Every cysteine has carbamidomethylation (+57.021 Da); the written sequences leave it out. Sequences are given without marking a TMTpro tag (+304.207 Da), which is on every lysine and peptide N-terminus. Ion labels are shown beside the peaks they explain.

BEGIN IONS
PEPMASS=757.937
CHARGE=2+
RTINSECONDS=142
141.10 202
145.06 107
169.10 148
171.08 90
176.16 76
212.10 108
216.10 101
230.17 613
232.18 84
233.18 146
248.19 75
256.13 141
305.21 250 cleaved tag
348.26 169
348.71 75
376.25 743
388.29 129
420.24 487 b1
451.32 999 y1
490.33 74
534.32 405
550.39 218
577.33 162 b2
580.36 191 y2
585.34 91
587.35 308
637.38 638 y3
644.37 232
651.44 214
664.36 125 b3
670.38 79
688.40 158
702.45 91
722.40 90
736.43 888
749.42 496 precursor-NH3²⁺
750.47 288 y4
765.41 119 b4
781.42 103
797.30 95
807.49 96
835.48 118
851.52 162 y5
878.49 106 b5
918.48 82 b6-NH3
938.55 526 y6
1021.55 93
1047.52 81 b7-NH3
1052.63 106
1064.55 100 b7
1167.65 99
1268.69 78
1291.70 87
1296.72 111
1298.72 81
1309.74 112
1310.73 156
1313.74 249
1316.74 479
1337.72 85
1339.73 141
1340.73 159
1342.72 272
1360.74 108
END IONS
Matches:
#1 DR[Deamidated]STLGEK (prob. 90%)
Molecular formula: C52[13C]14H113N13[15N]4O22; Theoretical neutral mass: 1513.8597 Da; Bond coverage: 7 of 7; Organism: Homo sapiens; Measured neutral mass: 1513.859 Da

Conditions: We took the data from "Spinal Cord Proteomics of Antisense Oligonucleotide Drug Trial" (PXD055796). Material from Homo sapiens was analysed. Recorded for this sample: run type: fraction series; material: spinal cord tissue; extract: high-pH reversed-phase peptide fraction; fraction: 62. Digestion of the proteins employed trypsin. Fragmentation by HCD; spectra measured on Orbitrap Astral.